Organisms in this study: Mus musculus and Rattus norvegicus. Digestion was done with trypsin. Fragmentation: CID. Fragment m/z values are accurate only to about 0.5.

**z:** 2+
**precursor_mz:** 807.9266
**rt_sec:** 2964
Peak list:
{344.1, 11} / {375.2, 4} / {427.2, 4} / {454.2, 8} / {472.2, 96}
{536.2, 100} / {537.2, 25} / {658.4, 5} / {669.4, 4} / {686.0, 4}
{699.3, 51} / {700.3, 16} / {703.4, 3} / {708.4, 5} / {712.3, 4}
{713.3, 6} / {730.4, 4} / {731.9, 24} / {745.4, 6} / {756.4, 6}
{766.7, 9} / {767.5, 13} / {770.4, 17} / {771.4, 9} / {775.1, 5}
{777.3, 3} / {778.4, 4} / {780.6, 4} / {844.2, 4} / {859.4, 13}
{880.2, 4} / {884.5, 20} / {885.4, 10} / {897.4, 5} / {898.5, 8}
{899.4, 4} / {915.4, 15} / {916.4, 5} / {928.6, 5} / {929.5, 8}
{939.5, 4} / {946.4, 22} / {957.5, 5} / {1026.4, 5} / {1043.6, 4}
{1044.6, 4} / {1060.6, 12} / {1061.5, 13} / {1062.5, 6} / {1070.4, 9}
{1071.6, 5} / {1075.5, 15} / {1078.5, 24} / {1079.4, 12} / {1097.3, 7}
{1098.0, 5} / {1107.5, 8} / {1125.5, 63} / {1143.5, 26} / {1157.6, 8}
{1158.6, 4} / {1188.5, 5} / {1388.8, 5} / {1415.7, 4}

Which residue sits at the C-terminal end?
Lysine [K].

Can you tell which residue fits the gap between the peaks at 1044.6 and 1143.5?
Spacing 98.9 -> valine (V), residue mass 99.1.

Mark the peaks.
375.2 (y3); 472.2 (y4); 658.4 (y6); 745.4 (y7); 859.4 (y9); 946.4 (y10); 1075.5 (y11); 1188.5 (y12); 427.2 (b4); 669.4 (b6); 756.4 (b7); 957.5 (b10); 1044.6 (b11); 1143.5 (b12); 454.2 (y4-18); 939.5 (b10-18); 1026.4 (b11-18); 1125.5 (b12-18)

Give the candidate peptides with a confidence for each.
IIAELESGGSSVPPMK [99%]

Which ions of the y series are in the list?
y3, y4, y6, y7, y9, y10, y11 and y12.

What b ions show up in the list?
b4, b6, b7, b10, b11 and b12.

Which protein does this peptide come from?
SRC kinase signaling inhibitor 1 (Srcin1, Q9QWI6, Mus musculus), residues 1152 to 1167.